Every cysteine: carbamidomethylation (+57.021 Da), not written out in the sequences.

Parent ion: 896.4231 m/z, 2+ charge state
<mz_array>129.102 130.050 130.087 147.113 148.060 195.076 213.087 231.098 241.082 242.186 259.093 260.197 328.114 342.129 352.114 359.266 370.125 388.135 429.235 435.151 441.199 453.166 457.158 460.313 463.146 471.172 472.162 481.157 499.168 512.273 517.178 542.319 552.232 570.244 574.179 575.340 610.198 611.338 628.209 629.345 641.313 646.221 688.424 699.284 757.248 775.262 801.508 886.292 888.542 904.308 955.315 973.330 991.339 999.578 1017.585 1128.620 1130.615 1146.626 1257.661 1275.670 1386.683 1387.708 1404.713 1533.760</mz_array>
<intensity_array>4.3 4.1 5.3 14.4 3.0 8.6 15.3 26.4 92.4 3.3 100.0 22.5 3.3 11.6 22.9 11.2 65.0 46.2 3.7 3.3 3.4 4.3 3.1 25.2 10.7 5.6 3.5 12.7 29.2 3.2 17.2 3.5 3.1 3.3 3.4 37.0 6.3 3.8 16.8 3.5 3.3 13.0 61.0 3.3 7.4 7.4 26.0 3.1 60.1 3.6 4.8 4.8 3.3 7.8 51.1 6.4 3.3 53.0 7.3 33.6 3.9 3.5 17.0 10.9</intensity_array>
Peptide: EEEEEEESILDTVLK - 99%
Formula: C75H122N16O34 | Calculated monoisotopic mass: 1790.8309 Da | Species: Homo sapiens | Observed mass: 1790.832 Da | Stretches of unproven order: none
Matched peaks: 259.093 is b2, 241.082 is b2-H2O, 370.125 is b3-H2O, 688.424 is y6, 888.542 is y8, 1146.626 is y10, 1017.585 is y9, 388.135 is b3, 575.340 is y5, 1275.670 is y11, 499.168 is b4-H2O, 231.098 is a2, 801.508 is y7, 460.313 is y4, 260.197 is y2, 517.178 is b4, 1404.713 is y12, 628.209 is b5-H2O, 147.113 is y1, 646.221 is b5, 359.266 is y3, 1533.760 is y13, 999.578 is y9-H2O, 775.262 is b6, 757.248 is b6-H2O, 1257.661 is y11-H2O, 1128.620 is y10-H2O, 130.087 is y1-NH3, 973.330 is b8-H2O, 129.102 is y1-H2O, 429.235 is int. SILD, 904.308 is b7, 242.186 is y2-H2O, 991.339 is b8, 886.292 is b7-H2O

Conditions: This sample is of Homo sapiens origin. The spectra were recorded with HCD fragmentation.